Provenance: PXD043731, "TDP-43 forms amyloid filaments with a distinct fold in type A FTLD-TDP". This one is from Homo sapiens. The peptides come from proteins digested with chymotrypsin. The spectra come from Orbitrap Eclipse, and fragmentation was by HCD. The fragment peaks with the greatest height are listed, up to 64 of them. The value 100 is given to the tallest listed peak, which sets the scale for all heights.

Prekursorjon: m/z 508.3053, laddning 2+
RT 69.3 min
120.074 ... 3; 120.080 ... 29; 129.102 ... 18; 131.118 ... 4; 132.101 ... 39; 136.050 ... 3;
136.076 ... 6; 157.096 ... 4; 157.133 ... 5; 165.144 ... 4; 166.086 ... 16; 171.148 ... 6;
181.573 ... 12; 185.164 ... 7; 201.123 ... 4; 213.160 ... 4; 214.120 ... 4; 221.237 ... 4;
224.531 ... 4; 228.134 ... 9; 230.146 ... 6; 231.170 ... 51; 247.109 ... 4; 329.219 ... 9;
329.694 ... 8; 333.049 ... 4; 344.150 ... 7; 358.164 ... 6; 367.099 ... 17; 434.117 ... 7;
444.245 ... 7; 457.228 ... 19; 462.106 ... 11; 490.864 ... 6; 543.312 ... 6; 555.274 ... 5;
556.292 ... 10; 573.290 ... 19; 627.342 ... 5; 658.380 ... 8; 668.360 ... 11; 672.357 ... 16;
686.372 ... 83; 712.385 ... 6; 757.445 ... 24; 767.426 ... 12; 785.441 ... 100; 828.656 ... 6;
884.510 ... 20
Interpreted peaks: 785.441 -> b_7, 686.372 -> b_6, 231.170 -> y_2, 132.101 -> y_1, 757.445 -> a_7, 884.510 -> b_8, 457.228 -> int. VDEI, 573.290 -> b_5, 767.426 -> b_7-H2O, 668.360 -> b_6-H2O, 329.219 -> b_3, 658.380 -> a_6, 444.245 -> b_4, 555.274 -> b_5-H2O, 213.160 -> y_2-H2O
Leading candidate: TKVDEIVVL 99%
Elemental formula: C46H82N10O15
Theoretical neutral mass: 1014.5961 Da
Error: -0.1 ppm
Intensity explained: 61%
Backbone bonds with an ion: 6 of 8
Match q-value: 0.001
Protein match: Flotillin-2 (FLOT2, Q14254)
Protein positions: 376-384
Precursor neutral mass: 1014.596 Da